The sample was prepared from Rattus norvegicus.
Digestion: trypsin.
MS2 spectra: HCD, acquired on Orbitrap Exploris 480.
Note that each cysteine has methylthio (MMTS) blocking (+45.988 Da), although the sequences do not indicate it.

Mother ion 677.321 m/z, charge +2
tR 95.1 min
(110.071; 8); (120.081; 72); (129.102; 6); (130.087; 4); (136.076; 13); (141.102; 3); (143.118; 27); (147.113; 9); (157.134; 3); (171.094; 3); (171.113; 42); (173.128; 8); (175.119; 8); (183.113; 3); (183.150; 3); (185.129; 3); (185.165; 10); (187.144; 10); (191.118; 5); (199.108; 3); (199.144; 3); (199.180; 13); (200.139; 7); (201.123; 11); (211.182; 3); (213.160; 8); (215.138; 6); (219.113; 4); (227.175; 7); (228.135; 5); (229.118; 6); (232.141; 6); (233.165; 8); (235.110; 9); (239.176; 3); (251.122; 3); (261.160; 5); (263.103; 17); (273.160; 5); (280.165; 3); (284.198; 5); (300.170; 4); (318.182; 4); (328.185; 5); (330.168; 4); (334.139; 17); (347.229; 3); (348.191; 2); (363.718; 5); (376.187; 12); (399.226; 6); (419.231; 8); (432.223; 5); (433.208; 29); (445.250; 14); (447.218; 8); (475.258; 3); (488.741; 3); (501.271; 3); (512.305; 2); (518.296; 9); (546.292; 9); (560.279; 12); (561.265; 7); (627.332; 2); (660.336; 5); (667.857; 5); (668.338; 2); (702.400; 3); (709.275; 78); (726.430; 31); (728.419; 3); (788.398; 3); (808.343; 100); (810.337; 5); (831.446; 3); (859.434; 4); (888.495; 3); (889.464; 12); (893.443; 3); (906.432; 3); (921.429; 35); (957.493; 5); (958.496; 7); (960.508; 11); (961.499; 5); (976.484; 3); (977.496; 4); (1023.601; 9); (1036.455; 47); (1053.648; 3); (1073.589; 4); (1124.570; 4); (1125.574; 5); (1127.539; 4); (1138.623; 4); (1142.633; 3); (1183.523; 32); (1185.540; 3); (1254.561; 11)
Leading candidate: VAFDIVCDNVGR
Confidence in the match: secure, 99%
Calculated mass: 1352.6217 Da; Share of listed intensity explained: 64%; Backbone bonds with an ion: 10 of 11; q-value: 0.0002; Species: Rattus norvegicus; Precursor neutral mass: 1352.627 Da; Order not fixed by the main ion series: N9-V10
Labelled peaks: 120.08 imm. F; 143.12 a2; 171.11 b2; 175.12 y1; 185.17 internal IV-CO; 191.12 internal AF-CO; 201.12 internal DI-CO; 213.16 internal IV; 219.11 internal AF; 229.12 internal DI; 232.14 y2; 235.11 internal FD-CO; 263.10 internal FD; 300.17 b3-H2O; 318.18 b3; 328.19 internal DIV; 334.14 internal AFD; 376.19 internal FDI; 433.21 b4; 445.25 y4; 475.26 internal FDIV; 518.30 a5; 546.29 b5; 560.28 y5; 709.28 y6; 808.34 y7; 921.43 y8; 1036.46 y9; 1183.52 y10; 1254.56 y11